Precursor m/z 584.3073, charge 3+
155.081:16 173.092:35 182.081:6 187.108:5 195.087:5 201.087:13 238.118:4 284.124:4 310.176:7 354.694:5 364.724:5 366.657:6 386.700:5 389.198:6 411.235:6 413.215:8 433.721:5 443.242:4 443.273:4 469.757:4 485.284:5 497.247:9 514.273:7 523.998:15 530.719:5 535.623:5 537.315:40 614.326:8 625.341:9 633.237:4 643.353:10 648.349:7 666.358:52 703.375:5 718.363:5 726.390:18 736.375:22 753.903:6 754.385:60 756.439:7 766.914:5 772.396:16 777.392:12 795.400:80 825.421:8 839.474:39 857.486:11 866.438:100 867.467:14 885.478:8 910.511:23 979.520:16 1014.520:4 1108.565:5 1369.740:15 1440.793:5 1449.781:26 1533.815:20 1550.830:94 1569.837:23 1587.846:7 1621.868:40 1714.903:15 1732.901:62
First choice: EATGRKEIAEEARKY
Assignment confidence: high
Competing matches: n/a
Calculated monoisotopic mass: 1749.9010 Da
Mass error: -0.5 ppm
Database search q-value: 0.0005
Organism: Caenorhabditis elegans
Neutral mass: 1749.900 Da
Order taken from the database: G4-K6, A12-R13
Identified fragments:
155.081 16 none
173.092 35 a2
182.081 6 y1
187.108 5 none
195.087 5 none
201.087 13 b2
238.118 4 none
284.124 4 b3-H2O
310.176 7 y2
354.694 5 none
364.724 5 none
366.657 6 none
386.700 5 b7++
389.198 6 y6-H2O++
411.235 6 none
413.215 8 none
433.721 5 y7++
443.242 4 b8++
443.273 4 TGRK internal
469.757 4 b9-H2O++
485.284 5 EARK internal
497.247 9 b5-H2O
514.273 7 none
523.998 15 none
530.719 5 none
535.623 5 none
537.315 40 y4
614.326 8 none
625.341 9 b6-H2O
633.237 4 none
643.353 10 b6
648.349 7 y5-H2O
666.358 52 y5
703.375 5 none
718.363 5 none
726.390 18 none
736.375 22 none
753.903 6 none
754.385 60 b7-H2O
756.439 7 none
766.914 5 y13-H2O++
772.396 16 b7
777.392 12 y6-H2O
795.400 80 y6
825.421 8 none
839.474 39 none
857.486 11 a8
866.438 100 y7
867.467 14 b8-H2O
885.478 8 b8
910.511 23 none
979.520 16 y8
1014.520 4 none
1108.565 5 y9
1369.740 15 none
1440.793 5 none
1449.781 26 y12
1533.815 20 y13-NH3
1550.830 94 y13
1569.837 23 b14
1587.846 7 none
1621.868 40 y14
1714.903 15 none
1732.901 62 none

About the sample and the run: Origin (species): Caenorhabditis elegans. Proteolysis: chymotrypsin.